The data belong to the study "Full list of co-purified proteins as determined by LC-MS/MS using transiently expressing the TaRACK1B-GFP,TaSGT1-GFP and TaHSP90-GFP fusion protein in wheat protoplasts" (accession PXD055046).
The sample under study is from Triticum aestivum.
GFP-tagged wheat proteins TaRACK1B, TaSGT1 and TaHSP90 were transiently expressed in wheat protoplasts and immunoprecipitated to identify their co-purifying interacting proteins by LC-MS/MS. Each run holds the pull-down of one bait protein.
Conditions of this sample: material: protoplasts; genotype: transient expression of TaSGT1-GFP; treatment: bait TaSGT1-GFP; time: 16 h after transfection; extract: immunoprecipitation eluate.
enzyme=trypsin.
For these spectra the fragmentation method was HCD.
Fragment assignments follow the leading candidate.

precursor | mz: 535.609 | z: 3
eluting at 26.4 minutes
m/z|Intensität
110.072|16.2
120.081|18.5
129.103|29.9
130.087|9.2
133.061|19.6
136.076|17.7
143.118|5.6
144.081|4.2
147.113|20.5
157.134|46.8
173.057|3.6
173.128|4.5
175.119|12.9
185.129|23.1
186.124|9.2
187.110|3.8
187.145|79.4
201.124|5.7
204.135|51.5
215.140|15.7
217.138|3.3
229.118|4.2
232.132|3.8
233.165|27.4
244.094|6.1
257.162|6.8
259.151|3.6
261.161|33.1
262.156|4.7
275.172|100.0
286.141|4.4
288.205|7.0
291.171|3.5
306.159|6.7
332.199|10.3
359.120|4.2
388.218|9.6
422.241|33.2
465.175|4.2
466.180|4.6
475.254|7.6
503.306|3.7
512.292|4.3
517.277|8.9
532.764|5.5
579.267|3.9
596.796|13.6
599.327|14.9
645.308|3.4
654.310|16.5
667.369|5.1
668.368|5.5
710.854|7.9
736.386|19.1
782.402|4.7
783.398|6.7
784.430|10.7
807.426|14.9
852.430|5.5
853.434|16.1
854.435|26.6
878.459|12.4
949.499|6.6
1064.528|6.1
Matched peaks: y1 at 175.12, y2 at 262.16, y4 at 512.29, y5 at 599.33, y6 at 736.39, y7 at 807.43, y8 at 878.46, y9 at 949.50, y9^2 at 475.25, y10 at 1064.53, y10^2 at 532.76, y12^2 at 596.80, y13^2 at 654.31, y14^2 at 710.85, b2 at 185.13, y13-18^2 at 645.31, a2 at 157.13, int DGA at 244.09, int LDG at 286.14, int DGAD at 359.12, imm. H at 110.07
First choice: ALLDGADAAAHSHLSR
Reliability: 0.99
Monoisotopic mass: 1603.8067 Da
Bond coverage: 12 of 15
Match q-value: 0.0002
Source protein: NAD(+) diphosphatase (CFC21_107273, A0A9R1MFU5)
Protein's organism: Triticum aestivum
Stretches of unproven order: A1-L2, G5-A6, H13-L14